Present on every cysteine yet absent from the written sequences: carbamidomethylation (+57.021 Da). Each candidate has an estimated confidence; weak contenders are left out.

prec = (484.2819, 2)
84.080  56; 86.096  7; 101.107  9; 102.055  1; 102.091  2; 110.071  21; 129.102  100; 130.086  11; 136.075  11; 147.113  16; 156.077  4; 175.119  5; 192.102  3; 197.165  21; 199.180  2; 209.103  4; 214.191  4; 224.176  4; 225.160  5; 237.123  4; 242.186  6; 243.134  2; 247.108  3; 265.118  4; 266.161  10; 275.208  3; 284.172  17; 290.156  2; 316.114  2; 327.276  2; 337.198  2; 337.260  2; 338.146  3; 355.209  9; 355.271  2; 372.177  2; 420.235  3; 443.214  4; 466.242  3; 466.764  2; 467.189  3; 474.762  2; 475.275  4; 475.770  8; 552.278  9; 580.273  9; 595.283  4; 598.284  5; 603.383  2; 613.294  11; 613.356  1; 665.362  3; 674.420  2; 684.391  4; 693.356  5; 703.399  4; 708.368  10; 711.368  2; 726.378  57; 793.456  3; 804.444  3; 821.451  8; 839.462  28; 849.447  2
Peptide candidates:
* KILEEAHK (99%)
PTMs: none | Molecular formula: C43H74N12O13 | Monoisotopic mass: 966.5498 Da | Share of listed intensity explained: 80% | Order not fixed by the main ion series: none
Annotated peaks:
  84.080 immonium K-NH3
  86.096 immonium L/I
  101.107 a1
  102.055 immonium E
  110.071 immonium H
  129.102 y1-H2O
  130.086 y1-NH3
  147.113 y1
  209.103 internal AH
  214.191 a2
  224.176 b2-H2O
  225.160 b2-NH3
  242.186 b2
  243.134 internal LE
  266.161 y2-H2O
  284.172 y2
  327.276 a3
  337.198 y3-H2O
  337.260 b3-H2O
  338.146 internal EAH
  355.209 y3
  355.271 b3
  372.177 internal LEE
  420.235 y7++
  443.214 internal LEEA
  466.242 y4-H2O
  467.189 internal EEAH
  475.275 p-H2O++
  475.770 p-NH3++
  595.283 y5-H2O
  613.294 y5
  613.356 b5
  684.391 b6
  708.368 y6-H2O
  726.378 y6
  793.456 a7
  821.451 b7
  839.462 y7

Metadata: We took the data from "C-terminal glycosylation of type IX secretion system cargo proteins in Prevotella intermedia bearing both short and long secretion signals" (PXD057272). Origin (species): Prevotella intermedia ATCC 25611 = DSM 20706. Sample details: strain: ATCC 25611; medium: brain-heart infusion and tryptic soy broth with hemin, vitamin K and cysteine; time: 24 h growth. Proteins were proteolysed with trypsin. The instrument used was Orbitrap Fusion Lumos.